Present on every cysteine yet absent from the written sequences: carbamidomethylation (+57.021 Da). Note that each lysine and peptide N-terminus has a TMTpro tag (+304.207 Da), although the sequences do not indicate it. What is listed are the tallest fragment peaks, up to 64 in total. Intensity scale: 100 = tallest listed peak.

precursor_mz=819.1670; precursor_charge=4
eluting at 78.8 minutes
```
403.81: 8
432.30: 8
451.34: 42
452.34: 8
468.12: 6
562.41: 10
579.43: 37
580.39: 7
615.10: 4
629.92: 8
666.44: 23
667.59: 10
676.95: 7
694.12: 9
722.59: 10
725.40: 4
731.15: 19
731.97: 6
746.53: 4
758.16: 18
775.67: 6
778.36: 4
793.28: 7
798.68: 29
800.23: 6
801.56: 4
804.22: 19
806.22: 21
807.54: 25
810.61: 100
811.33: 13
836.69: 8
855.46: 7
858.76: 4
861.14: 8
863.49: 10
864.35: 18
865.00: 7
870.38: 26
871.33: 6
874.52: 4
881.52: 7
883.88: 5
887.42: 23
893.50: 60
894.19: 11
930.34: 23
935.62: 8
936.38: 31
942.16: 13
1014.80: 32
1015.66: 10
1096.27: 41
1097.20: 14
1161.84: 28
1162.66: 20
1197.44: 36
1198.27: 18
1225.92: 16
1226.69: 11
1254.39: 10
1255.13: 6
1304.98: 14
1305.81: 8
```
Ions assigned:
451.34 → y1
579.43 → y2
666.44 → y3
881.52 → y6
746.53 → b4
874.52 → b5
694.12 → b9++
722.59 → b10++
1014.80 → b16++
1096.27 → b17++
1161.84 → b18++
1197.44 → b19++
1225.92 → b20++
1254.39 → b21++
1304.98 → b22++
562.41 → y2-NH3
863.49 → y6-H2O
798.68 → b12-H2O++
758.16 → y19+++ or b11++
807.54 → b12++ or y5-NH3
452.34 → y1 isotope
580.39 → y2 isotope
667.59 → y3 isotope
Putative peptide: GQQQQQQQQGAVGHGYYMAGGTSQK - near certain, 99%
Mods: only the fixed ones
Theoretical neutral mass: 3272.6242 Da
Precursor error: +4.5 ppm
Matched intensity: 42%
Bonds covered: 13 of 24
Source protein: Angiomotin-like protein 1 (AMOTL1, Q8IY63)
Precursor neutral mass: 3272.639 Da

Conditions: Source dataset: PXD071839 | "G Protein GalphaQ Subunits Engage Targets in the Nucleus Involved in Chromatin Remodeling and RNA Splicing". Sample from Homo sapiens. Experimental condition: strain: HEK293A; material: cells; extract: streptavidin pulldown of biotinylated proteins; multiplexed conditions: Galphaq(Q209L)-TurboID, Galphaq(wild type)-TurboID, TurboID-CaaX control. Cleavage enzyme: trypsin. Instrument = Orbitrap Fusion; fragmentation = CID. The fragment scans are low resolution (about ±0.5 m/z).